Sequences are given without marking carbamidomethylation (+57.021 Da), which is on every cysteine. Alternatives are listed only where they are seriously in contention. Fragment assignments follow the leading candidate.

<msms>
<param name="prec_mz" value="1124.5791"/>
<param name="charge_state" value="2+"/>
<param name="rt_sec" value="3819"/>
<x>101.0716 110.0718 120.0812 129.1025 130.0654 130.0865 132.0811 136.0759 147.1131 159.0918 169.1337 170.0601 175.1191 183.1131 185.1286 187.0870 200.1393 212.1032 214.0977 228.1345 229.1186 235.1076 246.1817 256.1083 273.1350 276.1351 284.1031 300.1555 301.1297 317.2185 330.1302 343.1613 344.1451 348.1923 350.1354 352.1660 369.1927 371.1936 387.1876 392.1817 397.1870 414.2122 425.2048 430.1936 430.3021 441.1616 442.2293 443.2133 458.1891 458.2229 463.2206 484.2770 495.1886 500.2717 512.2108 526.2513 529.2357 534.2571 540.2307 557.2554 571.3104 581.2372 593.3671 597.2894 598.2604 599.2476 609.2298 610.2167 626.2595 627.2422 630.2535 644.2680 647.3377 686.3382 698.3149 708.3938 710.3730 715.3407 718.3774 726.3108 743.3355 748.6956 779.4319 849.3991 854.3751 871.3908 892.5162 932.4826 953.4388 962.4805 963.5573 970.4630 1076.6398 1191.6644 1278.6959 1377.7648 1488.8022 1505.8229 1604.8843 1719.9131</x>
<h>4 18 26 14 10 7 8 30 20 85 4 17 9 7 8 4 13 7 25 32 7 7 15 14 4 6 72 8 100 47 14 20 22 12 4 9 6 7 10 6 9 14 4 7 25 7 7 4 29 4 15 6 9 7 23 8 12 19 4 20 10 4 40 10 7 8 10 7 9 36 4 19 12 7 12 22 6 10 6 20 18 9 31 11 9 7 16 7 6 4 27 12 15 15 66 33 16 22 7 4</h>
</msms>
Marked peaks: 147.11 y1, 246.18 y2, 317.22 y3, 430.30 y4, 593.37 y5, 708.39 y6, 779.43 y7, 892.52 y8, 963.56 y9, 1076.64 y10, 1191.66 y11, 1278.70 y12, 1377.76 y13, 1505.82 y14, 1604.88 y15, 1719.91 y16, 301.13 b2, 414.21 b3, 529.24 b4, 644.27 b5, 743.34 b6, 871.39 b7, 970.46 b8, 129.10 y1-H2O, 130.09 y1-NH3, 1488.80 y14-NH3, 284.10 b2-NH3, 397.19 b3-NH3, 512.21 b4-NH3, 626.26 b5-H2O, 627.24 b5-NH3, 726.31 b6-NH3, 854.38 b7-NH3, 953.44 b8-NH3, 273.14 a2, 715.34 a6, 185.13 int(IA), 200.14 int(NL-CO), 228.13 int(NL), 229.12 int(LD), 300.16 int(DIA), 330.13 int(DDV), 343.16 int(NLD), 344.15 int(LDD), 348.19 int(YIA), 350.14 int(ADY), 371.19 int(ALAD), 387.19 int(SDIA), 392.18 int(DYI), 430.19 int(QVSD), 442.23 int(DVQV), 443.21 int(LDDV), 458.19 int(NLDD), 463.22 int(LADY), 101.07 imm Q, 136.08 imm Y, 159.09 imm W
Peptide: WNLDDVQVSDIALADYIAVK
Probability correct: 99%
Chemical formula: C102H158N24O33 | Monoisotopic mass: 2247.1423 Da | Bond coverage: 18 of 19 | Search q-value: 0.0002 | Neutral mass: 2247.144 Da | Residues the ladder does not order: W1-N2

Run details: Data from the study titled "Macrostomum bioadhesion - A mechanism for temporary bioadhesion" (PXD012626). Origin (species): Macrostomum lignano. Experimental condition: strain: DV1; material: tail tissue; extract: deglycosylated. Cleavage enzyme: trypsin. The fragmentation method was HCD, and the measurements were made on Q Exactive.